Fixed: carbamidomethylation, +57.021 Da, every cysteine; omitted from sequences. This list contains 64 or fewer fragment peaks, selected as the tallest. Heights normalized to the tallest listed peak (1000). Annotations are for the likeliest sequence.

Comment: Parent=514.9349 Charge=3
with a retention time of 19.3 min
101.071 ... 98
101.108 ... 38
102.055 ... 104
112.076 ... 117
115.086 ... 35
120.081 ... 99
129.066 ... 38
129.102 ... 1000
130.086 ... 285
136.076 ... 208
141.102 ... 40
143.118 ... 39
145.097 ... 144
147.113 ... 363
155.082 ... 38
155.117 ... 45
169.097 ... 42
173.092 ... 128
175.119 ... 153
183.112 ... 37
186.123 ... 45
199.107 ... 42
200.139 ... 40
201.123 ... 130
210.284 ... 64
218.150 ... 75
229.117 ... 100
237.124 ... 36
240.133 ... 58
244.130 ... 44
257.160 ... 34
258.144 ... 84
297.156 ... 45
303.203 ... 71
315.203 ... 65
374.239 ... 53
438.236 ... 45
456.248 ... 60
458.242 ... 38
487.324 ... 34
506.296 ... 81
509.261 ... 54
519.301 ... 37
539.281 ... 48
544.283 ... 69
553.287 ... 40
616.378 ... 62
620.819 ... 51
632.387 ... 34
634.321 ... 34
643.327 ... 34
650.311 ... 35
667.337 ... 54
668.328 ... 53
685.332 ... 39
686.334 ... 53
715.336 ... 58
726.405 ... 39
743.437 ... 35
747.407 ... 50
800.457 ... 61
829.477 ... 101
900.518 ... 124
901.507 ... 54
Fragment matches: Q immonium (101.071), K immonium (101.108), F immonium (120.081), y1-18 (129.102), y1-17 (130.086), Y immonium (136.076), y1 (147.113), y2-18 (257.160), y2-17 (258.144), y5-17^2 (297.156), y3 (438.236), b8-18^2 (458.242), parent-17^3 (509.261), internal FRSK (519.301), y4 (539.281), b10-18^2 (544.283), b10^2 (553.287), b5 (632.387), y6-17 (650.311), y6 (667.337), b6 (747.407)
Ranked matches: {"IFRSKDQ[Deamidated]GATYQK": 0.85, "IFRSKDQGATYQK with an M+1 precursor": 0.05}
Formula: C68H107N19O22 | Precursor error: -0.6 ppm | Intensity explained: 50% | Backbone bonds with an ion: 6 of 12 | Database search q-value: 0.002 | Observed mass: 1541.783 Da | Order not fixed by the main ion series: I1-K5, G8-A9, Y11-Q12

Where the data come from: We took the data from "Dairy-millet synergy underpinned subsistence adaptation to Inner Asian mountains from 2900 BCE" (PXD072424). Conditions of this sample: organism: Homo sapiens; material: dental calculus; extract: EDTA demineralization, FASP tryptic digest. Protease used: trypsin. Acquired on Q Exactive HF.